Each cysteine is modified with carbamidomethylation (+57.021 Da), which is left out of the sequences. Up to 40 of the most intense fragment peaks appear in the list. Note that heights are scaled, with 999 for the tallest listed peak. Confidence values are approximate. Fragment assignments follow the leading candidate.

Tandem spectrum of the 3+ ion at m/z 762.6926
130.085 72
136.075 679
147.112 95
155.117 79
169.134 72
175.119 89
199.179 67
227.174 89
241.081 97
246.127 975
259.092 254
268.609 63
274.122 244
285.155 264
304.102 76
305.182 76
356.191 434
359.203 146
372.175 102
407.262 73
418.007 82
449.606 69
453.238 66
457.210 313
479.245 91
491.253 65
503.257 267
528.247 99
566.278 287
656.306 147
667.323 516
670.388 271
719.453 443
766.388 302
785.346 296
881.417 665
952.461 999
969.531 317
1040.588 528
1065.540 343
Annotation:
| m/z | ion |
|---|---|
| 147.112 | y1 |
| 305.182 | y3 |
| 479.245 | y5 |
| 566.278 | y6 |
| 667.323 | y7 |
| 766.388 | y8 |
| 881.417 | y9 |
| 952.461 | y10 |
| 1065.540 | y11 |
| 274.122 | b2 |
| 130.085 | y1-NH3 |
| 246.127 | a2 |
| 457.210 | internal PVME |
| 528.247 | internal PVMEA |
| 656.306 | internal PVMEAQ |
| 136.075 | imm Y |
Peptide: CIPVMEAQEYIAN[Deamidated]VTSSSSAK
Match confidence: 99%
Theoretical neutral mass: 2285.0556 Da
Precursor mass error: +0.2 ppm
Share of listed intensity explained: 58%
Bonds covered: 10 of 20
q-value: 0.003
From protein: LEM domain-containing protein 2 (LEMD2, Q8NC56)
Position in protein: 299-319
Protein's organism: Homo sapiens
Precursor neutral mass: 2285.056 Da
Residues the ladder does not order: C1-I2, P3-Y10, S19-A20

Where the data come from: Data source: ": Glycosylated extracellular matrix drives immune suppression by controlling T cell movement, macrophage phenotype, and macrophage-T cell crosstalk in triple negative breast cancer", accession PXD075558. The sample analysed here came from Homo sapiens. Peptides were generated by digestion with trypsin. Instrument: Q Exactive.